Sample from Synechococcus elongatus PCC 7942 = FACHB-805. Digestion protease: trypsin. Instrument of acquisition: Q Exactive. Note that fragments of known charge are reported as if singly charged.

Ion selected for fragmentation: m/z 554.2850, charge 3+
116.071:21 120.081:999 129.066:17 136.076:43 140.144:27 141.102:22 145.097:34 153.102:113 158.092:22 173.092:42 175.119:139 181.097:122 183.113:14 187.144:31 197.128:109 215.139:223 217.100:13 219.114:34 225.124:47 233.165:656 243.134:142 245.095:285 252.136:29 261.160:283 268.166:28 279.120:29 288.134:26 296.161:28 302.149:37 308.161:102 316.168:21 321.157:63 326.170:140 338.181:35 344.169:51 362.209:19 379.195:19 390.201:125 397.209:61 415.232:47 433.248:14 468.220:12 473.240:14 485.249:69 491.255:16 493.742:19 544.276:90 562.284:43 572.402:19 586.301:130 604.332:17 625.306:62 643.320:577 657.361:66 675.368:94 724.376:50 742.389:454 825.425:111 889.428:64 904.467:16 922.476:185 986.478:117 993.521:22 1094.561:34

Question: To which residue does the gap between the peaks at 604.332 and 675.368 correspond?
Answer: Observed 71.036, residue mass 71.037, matched to alanine (A).

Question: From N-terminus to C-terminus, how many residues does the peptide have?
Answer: Peptide length = 14 residues.

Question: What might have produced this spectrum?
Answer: FLEITAPM(ox)VGTFYR (prob. 99%)

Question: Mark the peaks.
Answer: y1 (175.119), y2 (338.181), y3 (485.249), y3^2 (243.134), y4 (586.301), y5 (643.320), y6 (742.389), y7 (889.428), y8 (986.478), y8^2 (493.742), b2 (261.160), b3 (390.201), b5 (604.332), b6 (675.368), y1-17 (158.092), y2-17 (321.157), y3-17 (468.220), y5-18 (625.306), y6-18 (724.376), y7-64 (825.425), y8-64 (922.476), y9-64 (993.521), y10-64 (1094.561), b6-18 (657.361), a2 (233.165), a3 (362.209), internal-TA-28 (145.097), internal-TA (173.092), internal-IT-28 (187.144), internal-IT-18 (197.128), internal-IT (215.139), internal-PM(ox)-28 (217.100), internal-PM(ox) (245.095), imm. F (120.081), imm. Y (136.076)